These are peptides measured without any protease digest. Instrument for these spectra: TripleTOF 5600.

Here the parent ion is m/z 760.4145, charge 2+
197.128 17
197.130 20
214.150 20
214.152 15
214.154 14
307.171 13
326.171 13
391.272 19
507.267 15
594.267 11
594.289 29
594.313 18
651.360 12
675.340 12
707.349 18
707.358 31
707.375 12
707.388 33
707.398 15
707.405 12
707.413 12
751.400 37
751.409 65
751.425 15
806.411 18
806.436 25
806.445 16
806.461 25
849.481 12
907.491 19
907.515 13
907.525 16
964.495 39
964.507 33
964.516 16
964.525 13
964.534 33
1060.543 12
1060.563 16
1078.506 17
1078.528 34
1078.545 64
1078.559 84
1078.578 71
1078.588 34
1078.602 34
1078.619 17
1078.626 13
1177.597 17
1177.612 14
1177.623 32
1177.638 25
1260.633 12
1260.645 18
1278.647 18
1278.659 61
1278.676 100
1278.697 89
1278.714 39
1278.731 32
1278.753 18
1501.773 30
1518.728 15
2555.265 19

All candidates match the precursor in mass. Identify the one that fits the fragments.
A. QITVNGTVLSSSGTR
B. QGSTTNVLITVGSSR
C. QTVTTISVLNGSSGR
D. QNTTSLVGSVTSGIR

Candidate A: QITVNGTVLSSSGTR. The b and y ions that match come to 9 for A, 0 for B, 0 for C and 0 for D.

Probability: 99%
Interpreted peaks:
| m/z | ion |
|---|---|
| 214.154 | a2 |
| 326.171 | b3-17 |
| 507.267 | y5 |
| 594.289 | y6 |
| 707.375 | y7 |
| 751.400 | parent-18^2+ |
| 806.436 | y8 |
| 907.491 | y9 |
| 964.507 | y10 |
| 1060.543 | y11-18 |
| 1078.545 | y11 |
| 1177.612 | y12 |
| 1260.645 | y13-18 |
| 1278.659 | y13 |